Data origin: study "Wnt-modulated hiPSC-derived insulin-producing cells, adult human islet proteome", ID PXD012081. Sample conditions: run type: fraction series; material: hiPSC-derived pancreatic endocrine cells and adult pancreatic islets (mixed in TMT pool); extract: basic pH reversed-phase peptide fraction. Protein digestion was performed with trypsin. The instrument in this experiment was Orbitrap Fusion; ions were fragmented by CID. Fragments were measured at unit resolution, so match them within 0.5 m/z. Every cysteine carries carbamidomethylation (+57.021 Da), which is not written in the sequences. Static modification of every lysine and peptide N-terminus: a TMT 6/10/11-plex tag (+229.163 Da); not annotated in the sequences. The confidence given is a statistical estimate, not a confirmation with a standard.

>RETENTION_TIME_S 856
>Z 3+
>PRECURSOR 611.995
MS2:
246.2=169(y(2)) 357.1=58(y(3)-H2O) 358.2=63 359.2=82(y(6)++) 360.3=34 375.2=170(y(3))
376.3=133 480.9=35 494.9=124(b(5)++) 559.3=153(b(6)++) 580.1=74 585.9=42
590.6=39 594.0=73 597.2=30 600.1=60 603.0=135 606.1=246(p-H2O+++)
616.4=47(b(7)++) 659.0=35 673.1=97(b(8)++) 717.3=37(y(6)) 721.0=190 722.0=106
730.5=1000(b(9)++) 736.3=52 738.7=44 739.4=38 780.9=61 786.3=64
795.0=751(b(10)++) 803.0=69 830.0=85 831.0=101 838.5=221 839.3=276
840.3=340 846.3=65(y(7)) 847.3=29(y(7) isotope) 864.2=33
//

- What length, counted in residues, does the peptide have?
  Peptide length = 12 residues.

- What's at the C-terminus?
  Arginine, R.

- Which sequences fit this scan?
  QKGSEENLDEAR (almost certain, 99%)

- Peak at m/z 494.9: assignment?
  m/z 494.9 is labelled b(5)++, which refers to the first 5 residues (QKGSE), charge 2+.

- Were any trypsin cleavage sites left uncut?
  1 found, after K2.